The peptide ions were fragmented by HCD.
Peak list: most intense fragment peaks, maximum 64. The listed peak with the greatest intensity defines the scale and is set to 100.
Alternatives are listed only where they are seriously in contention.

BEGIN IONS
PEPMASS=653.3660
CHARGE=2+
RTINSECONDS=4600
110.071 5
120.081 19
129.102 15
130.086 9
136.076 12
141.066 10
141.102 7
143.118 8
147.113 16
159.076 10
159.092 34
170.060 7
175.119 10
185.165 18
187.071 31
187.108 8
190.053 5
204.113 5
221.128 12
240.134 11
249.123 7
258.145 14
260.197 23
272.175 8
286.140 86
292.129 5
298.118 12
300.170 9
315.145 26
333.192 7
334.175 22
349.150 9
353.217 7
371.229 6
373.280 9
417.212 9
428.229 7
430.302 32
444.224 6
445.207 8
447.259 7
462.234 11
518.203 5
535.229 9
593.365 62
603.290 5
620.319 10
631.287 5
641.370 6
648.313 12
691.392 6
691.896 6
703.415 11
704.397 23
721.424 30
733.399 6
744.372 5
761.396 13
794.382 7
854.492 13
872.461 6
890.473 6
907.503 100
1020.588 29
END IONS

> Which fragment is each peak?
147.113 = y1 | 260.197 = y2 | 373.280 = y3 | 430.302 = y4 | 593.365 = y5 | 721.424 = y6 | 907.503 = y7 | 1020.588 = y8 | 187.071 = b2 | 286.140 = b3 | 129.102 = y1-H2O | 130.086 = y1-NH3 | 704.397 = y6-NH3 | 890.473 = y7-NH3 | 159.076 = a2 | 258.145 = a3 | 272.175 = internal IW-CO | 292.129 = internal QY | 300.170 = internal IW | 315.145 = internal WQ | 334.175 = internal YGL | 349.150 = internal QYG | 428.229 = internal IWQ | 447.259 = internal YGLL | 462.234 = internal QYGL | 535.229 = internal WQYG | 136.076 = Y immonium | 159.092 = W immonium

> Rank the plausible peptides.
ADVIWQYGLLK
Reliability: firm, 99%
Runners-up: none found